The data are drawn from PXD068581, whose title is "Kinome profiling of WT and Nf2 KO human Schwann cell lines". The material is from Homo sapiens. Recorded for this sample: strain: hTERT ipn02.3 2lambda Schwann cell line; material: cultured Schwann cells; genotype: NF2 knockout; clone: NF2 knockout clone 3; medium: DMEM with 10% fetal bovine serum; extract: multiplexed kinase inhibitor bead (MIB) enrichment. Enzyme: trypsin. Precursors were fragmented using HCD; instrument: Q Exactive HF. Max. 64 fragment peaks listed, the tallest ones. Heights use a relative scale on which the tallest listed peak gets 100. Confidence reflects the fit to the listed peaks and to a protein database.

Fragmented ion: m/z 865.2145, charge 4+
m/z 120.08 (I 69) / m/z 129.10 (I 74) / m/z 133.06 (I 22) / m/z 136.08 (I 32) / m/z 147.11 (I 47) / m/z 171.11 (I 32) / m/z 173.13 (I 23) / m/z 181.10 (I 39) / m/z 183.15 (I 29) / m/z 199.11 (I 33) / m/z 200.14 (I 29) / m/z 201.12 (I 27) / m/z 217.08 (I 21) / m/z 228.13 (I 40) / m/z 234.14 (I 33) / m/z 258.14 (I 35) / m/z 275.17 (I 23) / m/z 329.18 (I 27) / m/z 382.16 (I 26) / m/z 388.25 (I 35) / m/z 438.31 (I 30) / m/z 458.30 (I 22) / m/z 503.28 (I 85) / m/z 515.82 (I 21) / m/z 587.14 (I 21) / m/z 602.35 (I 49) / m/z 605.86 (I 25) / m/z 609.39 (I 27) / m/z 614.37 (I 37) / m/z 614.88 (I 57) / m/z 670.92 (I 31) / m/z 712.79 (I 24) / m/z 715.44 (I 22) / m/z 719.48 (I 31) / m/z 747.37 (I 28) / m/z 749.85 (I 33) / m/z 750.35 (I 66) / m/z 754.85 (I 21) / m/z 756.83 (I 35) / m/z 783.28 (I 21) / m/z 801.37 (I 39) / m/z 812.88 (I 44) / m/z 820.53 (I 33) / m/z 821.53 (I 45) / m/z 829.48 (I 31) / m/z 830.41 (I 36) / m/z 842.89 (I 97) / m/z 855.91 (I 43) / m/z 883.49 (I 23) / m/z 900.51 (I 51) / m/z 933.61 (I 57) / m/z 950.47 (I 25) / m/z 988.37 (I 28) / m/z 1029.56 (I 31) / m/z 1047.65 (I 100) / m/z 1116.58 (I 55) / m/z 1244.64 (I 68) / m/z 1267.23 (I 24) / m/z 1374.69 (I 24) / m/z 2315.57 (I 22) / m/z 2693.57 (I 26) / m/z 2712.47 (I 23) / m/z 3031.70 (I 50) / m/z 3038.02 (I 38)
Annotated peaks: 129.10 = y1-H2O | 147.11 = y1 | 171.11 = internal-PT-CO | 181.10 = internal-PT-H2O | 199.11 = internal-PT | 200.14 = internal-IN-CO | 217.08 = internal-SE | 228.13 = internal-IN | 258.14 = y2-NH3 | 275.17 = y2 | 329.18 = internal-TIN | 388.25 = y3 | 438.31 = b4 | 458.30 = b9-H2O 2+ | 503.28 = y4 | 515.82 = b10-NH3 2+ | 602.35 = y5 | 614.37 = b12-H2O 2+ | 614.88 = b12-NH3 2+ | 670.92 = b13-H2O 2+ | 715.44 = y6 | 719.48 = b7 | 820.53 = b8 | 829.48 = y7 | 883.49 = y8-NH3 | 900.51 = y8 | 933.61 = b9 | 950.47 = y19 2+ | 1029.56 = y9 | 1047.65 = b10 | 1116.58 = y10 | 1244.64 = y12
Peptide call: KPVLPALTINPTIAEGPSPTSEGASEANLVDLQK
Estimated confidence: high, 99%
Lower-ranked matches: none
Elemental formula: C152H253N39O52